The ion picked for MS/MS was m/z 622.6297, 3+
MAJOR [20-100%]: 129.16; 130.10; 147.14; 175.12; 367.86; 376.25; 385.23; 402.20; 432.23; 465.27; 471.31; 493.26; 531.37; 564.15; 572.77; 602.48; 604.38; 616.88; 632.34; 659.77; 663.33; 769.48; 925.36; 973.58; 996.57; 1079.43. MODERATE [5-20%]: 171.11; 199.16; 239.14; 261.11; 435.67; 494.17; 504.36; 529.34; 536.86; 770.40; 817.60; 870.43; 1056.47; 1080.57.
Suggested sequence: [-17.0265]-QEDHAVFDATHTEVKR (confidence 99%)
Error: -1.7 ppm
Neutral mass: 1864.867 Da
Order taken from the database: Q1-D3, E13-K15
Marked peaks:
  175.12 y1+
  402.20 y3+ or y10+++
  471.31 y8++
  493.26 b4+
  494.17 b4+ isotope
  504.36 y13+++
  531.37 y4+
  564.15 b5+
  602.48 y10++
  616.88 p-H2O+++
  632.34 y5+
  663.33 b6+
  769.48 y6+
  770.40 y6+ isotope
  870.43 y7+
  925.36 b8+
  996.57 b9+
  1056.47 y9+
  1079.43 b10-H2O+
  1080.57 b10-H2O+ isotope

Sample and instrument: Derived from Mycolicibacterium smegmatis. Recorded for this sample: material: whole cells; medium: Middlebrook 7H9; time: mid-exponential phase (OD600 0.8); genotype: nagA deletion mutant. Protein cleavage by trypsin. The instrument was Orbitrap Fusion. Fragments were measured at unit resolution, so match them within 0.5 m/z.